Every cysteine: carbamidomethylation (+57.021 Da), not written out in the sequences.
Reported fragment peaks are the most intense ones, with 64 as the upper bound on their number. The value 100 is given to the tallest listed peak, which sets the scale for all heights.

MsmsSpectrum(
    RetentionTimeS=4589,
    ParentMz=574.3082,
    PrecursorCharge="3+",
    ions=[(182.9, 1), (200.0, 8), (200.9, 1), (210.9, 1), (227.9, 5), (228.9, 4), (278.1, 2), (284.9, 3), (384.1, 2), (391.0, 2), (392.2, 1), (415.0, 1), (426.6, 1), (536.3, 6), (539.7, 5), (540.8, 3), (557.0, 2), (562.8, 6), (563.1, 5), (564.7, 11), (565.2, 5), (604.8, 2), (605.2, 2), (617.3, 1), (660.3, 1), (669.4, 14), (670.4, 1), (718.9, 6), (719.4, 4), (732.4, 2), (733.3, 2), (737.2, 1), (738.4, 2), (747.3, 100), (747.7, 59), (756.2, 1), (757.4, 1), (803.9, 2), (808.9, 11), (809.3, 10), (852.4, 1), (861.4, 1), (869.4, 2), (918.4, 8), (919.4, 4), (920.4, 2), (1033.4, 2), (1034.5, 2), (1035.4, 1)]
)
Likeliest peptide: NLGVEQIDLWQLHR
Confidence: confident, 99%
Modified residues: none; Intensity explained: 45%; Cleavages seen: 4 of 13; Precursor neutral mass: 1719.903 Da; Order not fixed by the main ion series: N1-L2, Q6-R14
Fragment annotation:
- 604.8: y(9) 2+
- 669.4: y(10) 2+
- 718.9: y(11) 2+
- 747.3: y(12) 2+
- 227.9: b(2)
- 284.9: b(3)
- 384.1: b(4)
- 738.4: y(12)-H2O 2+
- 200.0: a(2)

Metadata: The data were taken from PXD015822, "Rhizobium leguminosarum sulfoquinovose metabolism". The sample was taken from Rhizobium cf. leguminosarum. Recorded for this sample: material: whole cell lysate; treatment: sulfoquinovose. enzyme=trypsin. Measured on LTQ Orbitrap Elite (CID). The fragment scans are low resolution (about ±0.5 m/z).